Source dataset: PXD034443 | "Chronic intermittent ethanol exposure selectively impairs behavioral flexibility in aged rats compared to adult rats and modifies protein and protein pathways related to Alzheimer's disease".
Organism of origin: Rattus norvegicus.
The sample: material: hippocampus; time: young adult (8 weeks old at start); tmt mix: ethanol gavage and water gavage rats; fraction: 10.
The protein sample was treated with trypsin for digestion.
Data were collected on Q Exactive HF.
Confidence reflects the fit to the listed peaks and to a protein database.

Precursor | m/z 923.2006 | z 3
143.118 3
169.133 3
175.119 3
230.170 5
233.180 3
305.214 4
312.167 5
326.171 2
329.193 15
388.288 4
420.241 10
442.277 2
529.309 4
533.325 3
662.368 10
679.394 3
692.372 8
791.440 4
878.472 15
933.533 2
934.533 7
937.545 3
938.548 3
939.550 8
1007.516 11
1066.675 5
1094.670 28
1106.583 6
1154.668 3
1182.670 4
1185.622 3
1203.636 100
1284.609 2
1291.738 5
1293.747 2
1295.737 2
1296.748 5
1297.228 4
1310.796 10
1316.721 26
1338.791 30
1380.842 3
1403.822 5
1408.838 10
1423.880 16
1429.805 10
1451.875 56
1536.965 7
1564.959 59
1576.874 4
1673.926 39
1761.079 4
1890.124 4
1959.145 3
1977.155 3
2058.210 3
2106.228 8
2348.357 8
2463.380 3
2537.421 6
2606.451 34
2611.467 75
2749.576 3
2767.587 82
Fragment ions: 175.119 -> y1, 305.214 -> intact tag, 312.167 -> y3-NH3, 326.171 -> int PVE, 329.193 -> y3, 420.241 -> b1, 442.277 -> y4, 529.309 -> y5, 533.325 -> b2, 662.368 -> b3, 692.372 -> y6, 791.440 -> y7, 878.472 -> y8, 1007.516 -> y9, 1066.675 -> a4, 1094.670 -> b4, 1106.583 -> y10, 1154.668 -> b15-H2O 2+, 1185.622 -> y11-H2O, 1203.636 -> y11, 1310.796 -> a6, 1316.721 -> y12, 1338.791 -> b6, 1423.880 -> a7, 1429.805 -> y13, 1451.875 -> b7, 1536.965 -> a8, 1564.959 -> b8, 1576.874 -> y14, 1673.926 -> y15, 1761.079 -> b10, 1890.124 -> b11, 1959.145 -> b12-H2O, 1977.155 -> b12, 2058.210 -> b13-H2O, 2106.228 -> y16, 2348.357 -> y18, 2767.587 -> precursor
Leading candidate: [TMTpro]-DLEK[TMTpro]PFLLPVESVYSIPGR, 0.99
Mods: a TMTpro tag on the N-terminus and a TMTpro tag on K4; Matched intensity: 75%; Bond coverage: 17 of 18